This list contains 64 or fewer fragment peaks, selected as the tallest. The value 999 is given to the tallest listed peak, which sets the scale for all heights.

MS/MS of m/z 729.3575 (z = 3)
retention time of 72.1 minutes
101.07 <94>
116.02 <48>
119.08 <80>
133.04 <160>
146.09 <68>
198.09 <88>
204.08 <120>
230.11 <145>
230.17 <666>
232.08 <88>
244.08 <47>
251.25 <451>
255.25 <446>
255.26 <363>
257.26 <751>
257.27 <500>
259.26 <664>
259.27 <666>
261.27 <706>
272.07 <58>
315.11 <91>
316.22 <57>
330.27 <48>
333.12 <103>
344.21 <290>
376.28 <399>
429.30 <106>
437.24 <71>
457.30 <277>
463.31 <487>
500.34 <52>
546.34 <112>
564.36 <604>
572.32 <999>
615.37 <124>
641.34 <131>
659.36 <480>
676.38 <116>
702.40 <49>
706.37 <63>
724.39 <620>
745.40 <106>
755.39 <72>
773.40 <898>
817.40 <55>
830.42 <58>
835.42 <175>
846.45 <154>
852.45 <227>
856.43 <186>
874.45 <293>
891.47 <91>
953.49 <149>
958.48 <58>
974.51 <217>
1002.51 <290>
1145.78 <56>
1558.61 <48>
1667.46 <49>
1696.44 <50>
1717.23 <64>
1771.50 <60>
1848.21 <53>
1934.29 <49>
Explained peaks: {"y1 +K(tmt)": 376.28, "y2 +S": 463.31, "y3 +T": 564.36, "y4 +C(cam)": 724.39, "y5 +Q": 852.45, "y6 +T": 953.49, "b1 +(tmt)-N": 344.21, "b2 +L": 457.30, "b3 +N(deam)": 572.32, "b4 +S": 659.36, "b5 +N": 773.40, "b6 +T": 874.45, "b7 +Q": 1002.51, "y3-H2O": 546.34, "y4-H2O": 706.37, "y5-NH3": 835.42, "b4-H2O": 641.34, "b5-H2O": 755.39, "b6-H2O": 856.43, "a1": 316.22, "a2": 429.30, "a5": 745.40, "a6": 846.45, "a7": 974.51, "internal C(cam)A-CO": 204.08, "internal TQ": 230.11, "internal C(cam)A": 232.08, "internal C(cam)AT-H2O": 315.11, "internal C(cam)AT": 333.12, "imm. Q": 101.07, "imm. C(cam)": 133.04, "intact tag": 230.17}
Rank 1: (tmt)-NLN(deam)SNTQC(cam)ATQC(cam)TSK(tmt) [99%]
Molecular formula: C81[13C]8H150N24[15N]2O33S2
Calculated mass: 2185.0509 Da
Mass error: -0.1 ppm
Explained intensity: 59%
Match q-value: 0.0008
Protein: Uncharacterized protein (MGAL_10B051471, A0A8B6DJJ5)
Protein positions: 22-36
Organism: Mytilus galloprovincialis
Measured neutral mass: 2185.051 Da
Stretches of unproven order: C8-A9

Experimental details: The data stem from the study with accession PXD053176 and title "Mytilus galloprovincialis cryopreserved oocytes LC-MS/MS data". The sample under study is from Mytilus galloprovincialis. The sample was digested using trypsin. The instrument used was LTQ Orbitrap Elite.